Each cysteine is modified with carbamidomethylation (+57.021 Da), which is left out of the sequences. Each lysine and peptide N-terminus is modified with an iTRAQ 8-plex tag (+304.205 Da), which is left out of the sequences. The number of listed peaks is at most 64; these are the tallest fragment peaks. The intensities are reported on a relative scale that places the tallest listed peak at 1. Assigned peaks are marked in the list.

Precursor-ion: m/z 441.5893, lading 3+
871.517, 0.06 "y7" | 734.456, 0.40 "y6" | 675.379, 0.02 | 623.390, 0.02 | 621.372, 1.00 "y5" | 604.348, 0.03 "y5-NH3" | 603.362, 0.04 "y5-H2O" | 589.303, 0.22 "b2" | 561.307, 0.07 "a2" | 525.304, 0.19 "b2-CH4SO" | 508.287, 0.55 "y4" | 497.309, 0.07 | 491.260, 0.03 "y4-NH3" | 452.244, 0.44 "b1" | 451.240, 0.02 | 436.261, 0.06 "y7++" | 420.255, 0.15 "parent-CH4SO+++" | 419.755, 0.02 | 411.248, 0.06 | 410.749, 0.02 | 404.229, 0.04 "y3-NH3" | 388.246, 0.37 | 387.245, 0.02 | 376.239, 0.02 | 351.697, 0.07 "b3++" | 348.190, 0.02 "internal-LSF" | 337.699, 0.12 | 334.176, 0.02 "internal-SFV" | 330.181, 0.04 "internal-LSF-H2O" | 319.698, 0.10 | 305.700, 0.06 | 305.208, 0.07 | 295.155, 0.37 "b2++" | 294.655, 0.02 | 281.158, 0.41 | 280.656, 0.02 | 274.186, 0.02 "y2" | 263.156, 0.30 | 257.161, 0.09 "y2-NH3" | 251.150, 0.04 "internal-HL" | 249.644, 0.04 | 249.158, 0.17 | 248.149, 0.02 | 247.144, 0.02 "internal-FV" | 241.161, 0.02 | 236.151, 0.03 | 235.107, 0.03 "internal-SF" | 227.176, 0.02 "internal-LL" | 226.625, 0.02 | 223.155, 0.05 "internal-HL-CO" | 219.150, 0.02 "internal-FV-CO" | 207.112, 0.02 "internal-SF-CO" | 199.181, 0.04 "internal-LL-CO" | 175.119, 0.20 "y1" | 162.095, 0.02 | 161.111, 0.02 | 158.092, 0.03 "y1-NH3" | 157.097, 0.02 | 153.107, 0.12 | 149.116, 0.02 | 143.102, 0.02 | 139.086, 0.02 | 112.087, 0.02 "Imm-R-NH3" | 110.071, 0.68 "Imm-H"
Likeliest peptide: M[Oxidation]HLLSFVR 0.99
Formula: C53[13C]7H99N16[15N]O14S
Calculated monoisotopic mass: 1321.7483 Da
Precursor mass error: -1.7 ppm
Backbone bonds with an ion: 6 of 7
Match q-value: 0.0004
From protein: Alternative oxidase (PTTT1_LOCUS6089, A0A8J9S0E9)
Residues: 103-110
Organism: Phaeodactylum tricornutum
Order not fixed by the main ion series: S5-F6

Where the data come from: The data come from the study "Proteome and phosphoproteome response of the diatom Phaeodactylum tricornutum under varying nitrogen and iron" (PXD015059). The specimen is from Phaeodactylum tricornutum. The sample: material: cells. enzyme=trypsin. Mass spectrometer: LTQ Orbitrap Velos.